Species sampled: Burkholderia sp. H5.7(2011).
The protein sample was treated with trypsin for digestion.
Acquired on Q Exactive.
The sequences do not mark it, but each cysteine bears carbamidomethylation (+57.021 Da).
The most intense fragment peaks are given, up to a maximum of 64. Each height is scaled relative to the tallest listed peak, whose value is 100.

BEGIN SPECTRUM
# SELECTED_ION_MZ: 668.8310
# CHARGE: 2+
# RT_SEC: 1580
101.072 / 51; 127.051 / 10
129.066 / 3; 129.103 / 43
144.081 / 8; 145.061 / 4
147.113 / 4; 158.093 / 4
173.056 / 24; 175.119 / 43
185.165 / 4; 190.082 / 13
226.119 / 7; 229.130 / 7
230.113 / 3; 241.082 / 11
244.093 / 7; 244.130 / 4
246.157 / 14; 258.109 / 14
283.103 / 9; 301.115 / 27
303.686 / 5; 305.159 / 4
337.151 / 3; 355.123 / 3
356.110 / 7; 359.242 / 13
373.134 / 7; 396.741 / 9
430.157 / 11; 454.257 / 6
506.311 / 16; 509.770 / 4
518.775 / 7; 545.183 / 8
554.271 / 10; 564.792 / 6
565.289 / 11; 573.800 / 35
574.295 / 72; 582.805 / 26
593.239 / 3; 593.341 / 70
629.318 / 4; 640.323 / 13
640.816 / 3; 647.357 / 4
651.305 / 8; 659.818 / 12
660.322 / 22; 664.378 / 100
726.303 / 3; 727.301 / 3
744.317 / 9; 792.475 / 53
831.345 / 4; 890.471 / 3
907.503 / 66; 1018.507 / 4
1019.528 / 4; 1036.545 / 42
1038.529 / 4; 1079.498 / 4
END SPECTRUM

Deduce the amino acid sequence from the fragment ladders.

The neutral mass calculated from the precursor m/z 668.8310 and charge 2+ is 1335.647 Da.

With water plus a proton (19.018) as the starting point, the y ladder from the C-terminus reads:
y1 175.119: +156.101 = R
y2 246.157: +71.038 = A
y3 359.242: +113.085 = L/I
y4 506.311: +147.069 = F
y5 593.341: +87.030 = S
y6 664.378: +71.037 = A
y7 792.475: +128.097 = K
y8 907.503: +115.028 = D
y9 1036.545: +129.042 = E
Difference between MH+ and the last y ion: 300.11 = possibly H + Y, or N + W

b ladder, starting at 1.007 for a proton, read from the N-terminus:
b2 173.056: +172.049 = possibly D + G
b3 301.115: +128.059 = Q
b4 430.157: +129.042 = E
b5 545.183: +115.026 = D
b7 744.317: +199.134 = possibly A + K
b8 831.345: +87.028 = S

Sequence with mass gaps: {172.049}QEDKASFLAR. I and L are not distinguished.

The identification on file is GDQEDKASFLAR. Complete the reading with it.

GD accounts for the 172.049 gap (calc. 172.048).
Calculated mass 1335.642 Da; observed 1335.647 Da.

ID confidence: high
Interpreted peaks: y6 = 664.378 | y10-NH3++ = 574.295 | y5 = 593.341 | y8 = 907.503 | y7 = 792.475 | Imm-Q = 101.072 | y1 = 175.119 | y9 = 1036.545 | y10-H2O++ = 573.800 | b3 = 301.115 | y10++ = 582.805 | b2 = 173.056 | p-NH3++ = 660.322 | y4 = 506.311 | y2 = 246.157 | internal QE = 258.109 | y3 = 359.242 | y11++ = 640.323 | p-H2O++ = 659.818 | b4 = 430.157 | b3-H2O = 283.103 | y7++ = 396.741 | b7 = 744.317 | b5 = 545.183 | y2-NH3 = 229.130 | y9++ = 518.775 | internal DQ = 244.093 | internal DQE = 373.134 | y8++ = 454.257 | y1-NH3 = 158.093 | a2 = 145.061 | b8 = 831.345 | internal DK = 244.130 | y9-H2O++ = 509.770 | y6-NH3 = 647.357 | internal DQE-H2O = 355.123 | internal QE-CO = 230.113 | y8-NH3 = 890.471 | b7-H2O = 726.303